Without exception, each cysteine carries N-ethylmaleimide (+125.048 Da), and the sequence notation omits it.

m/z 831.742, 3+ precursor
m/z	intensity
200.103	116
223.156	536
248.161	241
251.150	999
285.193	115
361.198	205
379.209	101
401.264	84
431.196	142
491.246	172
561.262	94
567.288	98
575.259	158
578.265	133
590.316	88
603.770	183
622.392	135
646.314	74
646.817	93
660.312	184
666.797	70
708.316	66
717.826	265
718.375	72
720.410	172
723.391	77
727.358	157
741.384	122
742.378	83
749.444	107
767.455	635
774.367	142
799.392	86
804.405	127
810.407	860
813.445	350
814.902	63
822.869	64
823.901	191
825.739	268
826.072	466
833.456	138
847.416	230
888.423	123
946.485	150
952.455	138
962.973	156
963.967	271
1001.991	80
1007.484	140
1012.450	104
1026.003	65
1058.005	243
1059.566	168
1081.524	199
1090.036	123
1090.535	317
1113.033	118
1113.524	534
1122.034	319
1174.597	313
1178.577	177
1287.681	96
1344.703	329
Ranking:
#1 HLQTSPSNM[+15.9949]HGIDLVEQVNETK | 99%
Share of listed intensity explained: 71%
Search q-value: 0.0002
Neutral mass: 2492.204 Da
Order taken from the database: P6-N8, N19-E20, T21-K22
Interpreted peaks: a2 = 223.156; y2 = 248.161; b2 = 251.150; b3-18 = 361.198; b3 = 379.209; y4 = 491.246; b5 = 567.288; b10(2+) = 575.259; y5 = 590.316; b11(2+) = 603.770; b12(2+) = 660.312; b13(2+) = 717.826; y6 = 718.375; y13(2+) = 741.384; b14(2+) = 774.367; p-64(3+) = 810.407; y14(2+) = 814.902; b15(2+) = 823.901; p-18(3+) = 825.739; p-17(3+) = 826.072; y7 = 847.416; b16(2+) = 888.423; y8 = 946.485; b17(2+) = 952.455; y17(2+) = 963.967; b18(2+) = 1001.991; y18(2+) = 1007.484; b9 = 1012.450; y19-64(2+) = 1026.003; y19(2+) = 1058.005; y9 = 1059.566; y20-64(2+) = 1090.036; y20-18(2+) = 1113.033; y20-17(2+) = 1113.524; y20(2+) = 1122.034; y10 = 1174.597; y21(2+) = 1178.577; y11 = 1287.681; y12 = 1344.703

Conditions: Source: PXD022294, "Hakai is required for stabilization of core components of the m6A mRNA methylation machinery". The sample was sourced from Drosophila melanogaster. Cleavage enzyme: trypsin. Instrument: Q Exactive Plus; fragmentation: HCD.